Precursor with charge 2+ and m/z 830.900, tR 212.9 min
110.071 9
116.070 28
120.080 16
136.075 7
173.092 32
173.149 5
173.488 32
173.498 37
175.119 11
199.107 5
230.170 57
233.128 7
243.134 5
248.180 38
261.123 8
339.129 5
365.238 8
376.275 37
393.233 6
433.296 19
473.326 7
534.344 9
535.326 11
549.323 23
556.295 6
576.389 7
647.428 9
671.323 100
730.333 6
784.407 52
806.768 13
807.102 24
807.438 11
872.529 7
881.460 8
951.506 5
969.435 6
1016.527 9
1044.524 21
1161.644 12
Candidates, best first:
1. [+229.1629]-YYDIPYIESDGP | 99%
Calculated monoisotopic mass: 1659.7871 Da | Intensity explained: 46% | Source protein: Small membrane A-kinase anchor protein (C15H2orf88, A0A8D0SAJ7) | Position in protein: 84-95 | Taxon: Sus scrofa | Precursor neutral mass: 1659.785 Da | Order not fixed by the main ion series: I7-D10
Matched peaks: {"671.323": "b3", "230.170": "cleaved tag", "784.407": "b4", "173.092": "y2", "116.070": "y1", "1044.524": "b6", "1016.527": "a6", "365.238": "a1", "881.460": "b5", "136.075": "imm(Y)", "556.295": "b2", "393.233": "b1"}

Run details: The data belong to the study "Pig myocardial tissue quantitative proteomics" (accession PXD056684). The sample originates from Sus scrofa domesticus. Recorded for this sample: strain: Large White; material: myocardial tissue. Enzyme: trypsin. Spectra were acquired by HCD fragmentation; the instrument was Orbitrap Fusion.